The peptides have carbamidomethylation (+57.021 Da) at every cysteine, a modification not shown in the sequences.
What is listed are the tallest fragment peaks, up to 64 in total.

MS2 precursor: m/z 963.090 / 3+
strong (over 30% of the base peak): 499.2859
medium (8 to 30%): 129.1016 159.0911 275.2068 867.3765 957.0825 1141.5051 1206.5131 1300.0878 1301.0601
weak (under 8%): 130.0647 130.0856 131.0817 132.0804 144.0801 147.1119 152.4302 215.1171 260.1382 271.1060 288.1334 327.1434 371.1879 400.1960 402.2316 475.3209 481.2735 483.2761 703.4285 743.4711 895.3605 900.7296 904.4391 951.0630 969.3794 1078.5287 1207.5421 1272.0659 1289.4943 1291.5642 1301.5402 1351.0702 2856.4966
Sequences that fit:
- WTGMESEEENKKDDEEMDIDTVKK isolated at M+1, 90%
Modifications: none; Elemental formula: C119H188N30O49S2; Intensity explained: 38%; Cleavages seen: 10 of 23; From protein: Snurportin-1 (SNUPN, O95149); Location: 70-93; Species: Homo sapiens; Measured neutral mass: 2886.248 Da (M+1 peak); Order taken from the database: G3-E5, S6-E9, N10-E15, M17-D18, I19-D20, T21-V22
Matched peaks: 129.1016: y1-H2O, 130.0856: y1-NH3, 147.1119: y1, 159.0911: imm(W), 260.1382: a2, 275.2068: y2, 288.1334: b2, 327.1434: b3-H2O, 475.3209: y4, 703.4285: y6, 900.7296: y23+++, 904.4391: y15++, 957.0825: parent-NH3+++, 969.3794: b16++, 1078.5287: y9, 1141.5051: y19++, 1291.5642: y22-NH3++, 1300.0878: y22++

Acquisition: The origin of the sample is Homo sapiens. Note that fragmentation was by HCD.